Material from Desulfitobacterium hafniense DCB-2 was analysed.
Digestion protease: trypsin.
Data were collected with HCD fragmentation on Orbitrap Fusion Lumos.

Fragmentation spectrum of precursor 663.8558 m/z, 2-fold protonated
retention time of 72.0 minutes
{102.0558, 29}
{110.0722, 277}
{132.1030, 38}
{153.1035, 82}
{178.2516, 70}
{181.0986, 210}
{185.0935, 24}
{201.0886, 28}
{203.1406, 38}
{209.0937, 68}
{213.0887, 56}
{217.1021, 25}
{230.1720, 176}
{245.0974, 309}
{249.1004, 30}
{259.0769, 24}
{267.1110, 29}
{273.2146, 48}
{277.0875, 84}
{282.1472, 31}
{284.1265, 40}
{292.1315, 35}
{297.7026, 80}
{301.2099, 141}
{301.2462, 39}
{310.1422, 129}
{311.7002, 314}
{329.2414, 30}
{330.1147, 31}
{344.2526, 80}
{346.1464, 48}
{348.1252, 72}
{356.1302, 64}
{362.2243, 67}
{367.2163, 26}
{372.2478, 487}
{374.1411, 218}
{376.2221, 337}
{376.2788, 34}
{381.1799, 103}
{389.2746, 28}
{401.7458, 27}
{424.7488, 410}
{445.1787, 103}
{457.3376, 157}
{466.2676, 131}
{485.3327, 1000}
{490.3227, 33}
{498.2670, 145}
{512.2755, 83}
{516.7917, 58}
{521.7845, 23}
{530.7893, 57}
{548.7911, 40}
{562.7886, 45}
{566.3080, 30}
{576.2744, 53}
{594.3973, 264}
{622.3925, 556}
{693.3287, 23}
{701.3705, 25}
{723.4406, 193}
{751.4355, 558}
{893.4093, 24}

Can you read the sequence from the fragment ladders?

The uncharged mass of the precursor at m/z 663.8558 (2+) is 1325.697 Da.

y ions: C-terminus first, starting mass water plus a proton (19.018):
y1 132.1030: +113.0852 = L/I
y2 203.1406: +71.0376 = A
y? 576.2744: +373.1338 = a gap, not read here
Beyond the last y ion, up to the whole peptide (MH+): 750.43 = a gap, not read here

Reading the b ions from the N-terminus, with a proton (1.007) as the start:
b1 301.2099: +300.2026 = A with the terminal +229.16
b2 372.2478: +71.0379 = A
b3 485.3327: +113.0849 = L/I
b4 622.3925: +137.0598 = H
b5 751.4355: +129.0430 = E

The steps fix (tmt)-AALHE(373.1338 Da)AL, where a mass stands for residues that they leave open. Mass does not tell L from I, so L stands for either.

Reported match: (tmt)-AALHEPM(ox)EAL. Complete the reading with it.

PM(ox)E accounts for the 373.1338 gap (calc. 373.131).
The whole peptide comes to 1325.685 Da, against 1325.697 measured.

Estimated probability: 0.98
Assigned peaks: Imm-E = 102.0558; Imm-H = 110.0722; y1 = 132.1030; int(EA) = 201.0886; y2 = 203.1406; int(PM(ox)-CO) = 217.1021; tag ion = 230.1720; int(PM(ox)) = 245.0974; int(HE-H2O) = 249.1004; int(M(ox)E-H2O) = 259.0769; int(HE) = 267.1110; a1 = 273.2146; int(M(ox)E) = 277.0875; b1 = 301.2099; int(M(ox)EA-H2O) = 330.1147; a2 = 344.2526; int(M(ox)EA) = 348.1252; int(EPM(ox)-H2O) = 356.1302; b5-H2O^2+ = 367.2163; b2 = 372.2478; int(EPM(ox)) = 374.1411; b5^2+ = 376.2221; b6^2+ = 424.7488; int(PM(ox)EA) = 445.1787; a3 = 457.3376; b3 = 485.3327; b7^2+ = 498.2670; y5-CH4SO = 512.2755; b8^2+ = 562.7886; y5 = 576.2744; a4 = 594.3973; b4 = 622.3925; a5 = 723.4406; b5 = 751.4355